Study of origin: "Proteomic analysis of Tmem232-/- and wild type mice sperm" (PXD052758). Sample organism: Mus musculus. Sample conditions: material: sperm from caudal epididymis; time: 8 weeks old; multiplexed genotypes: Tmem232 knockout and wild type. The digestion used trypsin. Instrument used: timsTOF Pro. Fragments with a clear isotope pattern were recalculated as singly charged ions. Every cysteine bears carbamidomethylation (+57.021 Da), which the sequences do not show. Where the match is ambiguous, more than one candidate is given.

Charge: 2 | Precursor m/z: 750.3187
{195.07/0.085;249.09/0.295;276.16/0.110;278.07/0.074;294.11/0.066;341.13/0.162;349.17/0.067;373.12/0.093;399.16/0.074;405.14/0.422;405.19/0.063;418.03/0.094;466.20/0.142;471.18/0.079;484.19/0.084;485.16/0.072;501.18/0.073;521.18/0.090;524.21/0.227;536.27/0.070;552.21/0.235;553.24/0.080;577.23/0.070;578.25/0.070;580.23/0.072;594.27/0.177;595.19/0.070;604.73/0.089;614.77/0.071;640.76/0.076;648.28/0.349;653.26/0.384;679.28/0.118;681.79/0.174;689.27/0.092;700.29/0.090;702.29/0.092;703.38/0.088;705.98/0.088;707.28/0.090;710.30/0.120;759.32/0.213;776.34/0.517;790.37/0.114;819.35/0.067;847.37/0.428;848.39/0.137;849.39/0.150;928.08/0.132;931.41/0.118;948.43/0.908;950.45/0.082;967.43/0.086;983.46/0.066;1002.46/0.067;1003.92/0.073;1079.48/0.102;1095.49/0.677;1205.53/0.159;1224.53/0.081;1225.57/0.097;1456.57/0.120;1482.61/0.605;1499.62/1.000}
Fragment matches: 249.09 [a2], 276.16 [y2], 405.14 [b3], 405.19 [y3], 466.20 [y8-NH3++], 524.21 [a4], 552.21 [b4], 648.28 [y5], 653.26 [b5], 707.28 [b6-NH3], 759.32 [y6-NH3], 776.34 [y6], 847.37 [y7], 931.41 [y8-NH3], 948.43 [y8], 1095.49 [y9], 1205.53 [y10-H2O], 1499.62 [p]
Rank 1: M(+15.99)EQFTAQNEEEK 0.99
Precursor mass error: -1.2 ppm
Bonds covered: 7 of 11
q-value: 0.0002
Source protein: Synaptopodin-2 (Synpo2, Q91YE8)
Residues: 495-506
Measured neutral mass: 1498.623 Da
Order not shown by the fragments: M1-Q3, N8-E9, E11-K12